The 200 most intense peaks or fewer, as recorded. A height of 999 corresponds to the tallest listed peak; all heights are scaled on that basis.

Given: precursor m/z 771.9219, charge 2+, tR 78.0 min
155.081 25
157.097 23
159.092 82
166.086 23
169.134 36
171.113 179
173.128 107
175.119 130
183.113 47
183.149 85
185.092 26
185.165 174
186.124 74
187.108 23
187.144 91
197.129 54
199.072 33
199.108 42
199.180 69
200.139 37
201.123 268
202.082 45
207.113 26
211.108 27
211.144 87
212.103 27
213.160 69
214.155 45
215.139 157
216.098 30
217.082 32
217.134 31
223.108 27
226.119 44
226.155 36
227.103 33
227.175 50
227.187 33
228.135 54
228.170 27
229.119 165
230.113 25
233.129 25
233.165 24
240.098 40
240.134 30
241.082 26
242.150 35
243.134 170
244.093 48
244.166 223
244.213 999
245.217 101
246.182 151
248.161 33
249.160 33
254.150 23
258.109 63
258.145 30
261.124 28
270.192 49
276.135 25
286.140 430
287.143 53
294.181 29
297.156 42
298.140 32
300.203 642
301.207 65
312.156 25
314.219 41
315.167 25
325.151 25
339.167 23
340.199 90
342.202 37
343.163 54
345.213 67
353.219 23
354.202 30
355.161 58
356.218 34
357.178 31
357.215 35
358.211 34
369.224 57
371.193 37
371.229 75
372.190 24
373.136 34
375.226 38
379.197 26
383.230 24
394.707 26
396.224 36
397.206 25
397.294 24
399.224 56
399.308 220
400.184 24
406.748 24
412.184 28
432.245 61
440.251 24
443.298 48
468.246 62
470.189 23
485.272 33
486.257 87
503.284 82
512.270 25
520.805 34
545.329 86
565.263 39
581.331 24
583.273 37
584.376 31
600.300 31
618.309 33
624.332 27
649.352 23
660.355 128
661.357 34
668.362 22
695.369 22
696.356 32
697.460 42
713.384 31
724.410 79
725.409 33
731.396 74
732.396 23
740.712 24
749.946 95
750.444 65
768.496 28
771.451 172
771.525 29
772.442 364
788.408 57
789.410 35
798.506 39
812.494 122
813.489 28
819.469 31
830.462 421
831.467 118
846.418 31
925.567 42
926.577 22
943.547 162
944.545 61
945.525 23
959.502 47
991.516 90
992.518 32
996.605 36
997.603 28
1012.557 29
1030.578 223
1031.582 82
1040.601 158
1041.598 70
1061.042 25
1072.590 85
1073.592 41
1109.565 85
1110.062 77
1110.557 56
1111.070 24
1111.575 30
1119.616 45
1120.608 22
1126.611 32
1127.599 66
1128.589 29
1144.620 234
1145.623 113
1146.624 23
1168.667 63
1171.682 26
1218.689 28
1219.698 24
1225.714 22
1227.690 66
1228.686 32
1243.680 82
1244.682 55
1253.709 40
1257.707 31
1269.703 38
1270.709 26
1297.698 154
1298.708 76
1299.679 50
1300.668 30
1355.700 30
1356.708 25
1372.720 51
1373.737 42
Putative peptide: GIDLNSLGIDLSTPK
Probability correct: 99%
Chemical formula: C67H115N17O24
Calculated mass: 1541.8301 Da
Precursor mass error: -0.5 ppm
Intensity explained: 26%
Backbone bonds with an ion: 11 of 14
Protein match: NOT2/NOT3/NOT5 C-terminal domain-containing protein (EHI_044180, C4M790)
Location: 62-76
Protein's organism: Entamoeba histolytica
Measured neutral mass: 1541.829 Da
Order not shown by the fragments: G1-I2, G8-I9, P14-K15
What each peak is: 171.113 (b2), 226.155 (y2-18), 244.166 (y2), 258.145 (a3), 286.140 (b3), 287.143 (b3 M+1), 297.156 (int. LNS-18), 315.167 (int. LNS), 342.202 (int. IDL), 343.163 (int. DLN), 345.213 (y3), 371.229 (a4), 372.190 (int. NSLG), 399.224 (b4), 432.245 (y4), 545.329 (y5), 583.273 (b6-17), 600.300 (b6), 660.355 (y6), 661.357 (y6 M+1), 695.369 (b7-18), 696.356 (b7-17), 713.384 (b7), 830.462 (y8), 831.467 (y8 M+1), 943.547 (y9), 944.545 (y9 M+1), 1030.578 (y10), 1031.582 (y10 M+1), 1126.611 (y11-18), 1127.599 (y11-17), 1144.620 (y11), 1145.623 (y11 M+1), 1146.624 (y11 M+2), 1257.707 (y12), 1299.679 (b13), 1355.700 (y13-17), 1356.708 (y13-17 M+1), 1372.720 (y13)

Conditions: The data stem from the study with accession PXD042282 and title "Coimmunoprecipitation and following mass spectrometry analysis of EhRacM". Biological source: Entamoeba histolytica HM-1:IMSS. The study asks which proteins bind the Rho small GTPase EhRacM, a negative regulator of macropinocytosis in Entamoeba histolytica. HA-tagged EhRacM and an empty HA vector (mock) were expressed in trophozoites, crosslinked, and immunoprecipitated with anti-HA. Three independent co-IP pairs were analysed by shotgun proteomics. Recorded for this sample: strain: HM-1:IMSS; material: trophozoites; genotype: empty vector (pEhEx-HA mock); treatment: DSP crosslinking; medium: BIS medium; extract: anti-HA co-immunoprecipitation eluate. Protein cleavage by trypsin. The mass spectrometer was Orbitrap Fusion Lumos.